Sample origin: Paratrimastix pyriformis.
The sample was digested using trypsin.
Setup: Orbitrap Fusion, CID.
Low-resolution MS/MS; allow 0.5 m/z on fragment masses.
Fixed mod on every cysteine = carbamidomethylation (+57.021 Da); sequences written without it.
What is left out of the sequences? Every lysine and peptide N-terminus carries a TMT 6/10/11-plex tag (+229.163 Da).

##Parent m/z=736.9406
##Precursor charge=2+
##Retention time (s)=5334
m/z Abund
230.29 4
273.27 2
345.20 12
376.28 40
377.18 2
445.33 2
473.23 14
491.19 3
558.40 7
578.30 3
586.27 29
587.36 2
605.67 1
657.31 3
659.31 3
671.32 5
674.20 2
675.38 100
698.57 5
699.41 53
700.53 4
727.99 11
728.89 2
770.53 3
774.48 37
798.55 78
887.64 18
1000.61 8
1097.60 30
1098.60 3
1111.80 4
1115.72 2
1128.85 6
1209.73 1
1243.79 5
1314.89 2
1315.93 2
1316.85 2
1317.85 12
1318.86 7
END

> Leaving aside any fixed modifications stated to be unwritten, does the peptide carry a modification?
No modifications to list.

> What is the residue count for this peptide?
Its length is 9 residues.

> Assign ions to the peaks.
376.28 y1 +K | 491.19 y2 +D | 578.30 y3 +S | 675.38 y4 +P | 774.48 y5 +V | 887.64 y6 +I | 1000.61 y7 +L | 345.20 b1 +D | 473.23 b2 +Q | 586.27 b3 +L | 699.41 b4 +I | 798.55 b5 +V | 1097.60 b8 +PSD | 657.31 y4-H2O | 1111.80 y8-NH3 | 445.33 a2 | 558.40 a3 | 770.53 a5 | 727.99 prec-H2O 2+ | 377.18 y1 13C | 587.36 b3 13C | 700.53 b4 13C | 1098.60 b8 13C

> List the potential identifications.
#1 DQLIVPSDK (confidence 99%)

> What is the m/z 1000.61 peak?
That's y7 at m/z 1000.61, in other words the last 7 residues (LIVPSDK), charge 1+.